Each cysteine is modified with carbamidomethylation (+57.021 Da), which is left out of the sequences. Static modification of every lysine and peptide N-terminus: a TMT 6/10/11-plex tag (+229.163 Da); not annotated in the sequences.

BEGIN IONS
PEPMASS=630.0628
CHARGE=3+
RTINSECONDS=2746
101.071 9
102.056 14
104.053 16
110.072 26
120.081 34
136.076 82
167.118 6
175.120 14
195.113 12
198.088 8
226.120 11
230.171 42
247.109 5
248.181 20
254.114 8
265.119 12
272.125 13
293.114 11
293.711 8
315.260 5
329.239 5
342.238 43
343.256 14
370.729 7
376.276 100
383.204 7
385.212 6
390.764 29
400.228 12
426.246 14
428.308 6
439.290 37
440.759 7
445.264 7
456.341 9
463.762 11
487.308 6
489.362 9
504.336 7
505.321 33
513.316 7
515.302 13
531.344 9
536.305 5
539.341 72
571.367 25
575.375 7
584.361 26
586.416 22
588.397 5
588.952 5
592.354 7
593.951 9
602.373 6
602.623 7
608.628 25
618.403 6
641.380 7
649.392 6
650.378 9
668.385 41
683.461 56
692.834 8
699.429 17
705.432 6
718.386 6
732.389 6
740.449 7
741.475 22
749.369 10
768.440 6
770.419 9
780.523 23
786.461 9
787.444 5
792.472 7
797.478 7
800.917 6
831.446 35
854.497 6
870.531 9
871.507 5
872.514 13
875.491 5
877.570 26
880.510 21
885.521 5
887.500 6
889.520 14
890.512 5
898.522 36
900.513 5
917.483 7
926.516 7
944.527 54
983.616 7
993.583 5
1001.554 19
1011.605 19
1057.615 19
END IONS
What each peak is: y1 376.28 | y2 489.36 | y3 586.42 | y3^2+ 293.71 | y4 683.46 | y4^2+ 342.24 | y5 780.52 | y5^2+ 390.76 | y6 877.57 | y6^2+ 439.29 | b4 584.36 | b6 740.45 | b7 797.48 | b8 898.52 | b9 1011.61 | b8-H2O 880.51 | a8 870.53 | a9 983.62 | intact tag 230.17
Call: SGPIVGGTLPPPPIK (prob. 0.99)
Calculated monoisotopic mass: 1887.1599 Da
Intensity explained: 33%
Protein: YTH domain-containing family protein (Ythdf1, F7F2Q6)
Location: 279-293
Neutral mass: 1887.167 Da
Stretches of unproven order: S1-I4, V5-G6
Probably co-isolated: ITSPLMEPSSIEK, charge 3, m/z 630.70; its peaks: y2 505.32 | y3 618.40 | y4 705.43 | b5 741.48 | y5 792.47 | b6 872.51 | y6 889.52 | b7 1001.55

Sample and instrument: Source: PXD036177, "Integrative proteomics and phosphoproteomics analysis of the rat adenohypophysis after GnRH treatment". The material is from Rattus norvegicus. Experimental condition: material: adenohypophysis; multiplexed conditions: negative control and GnRH (gonadorelin) treated. The proteins had been digested by trypsin. Acquired on Q Exactive HF with HCD.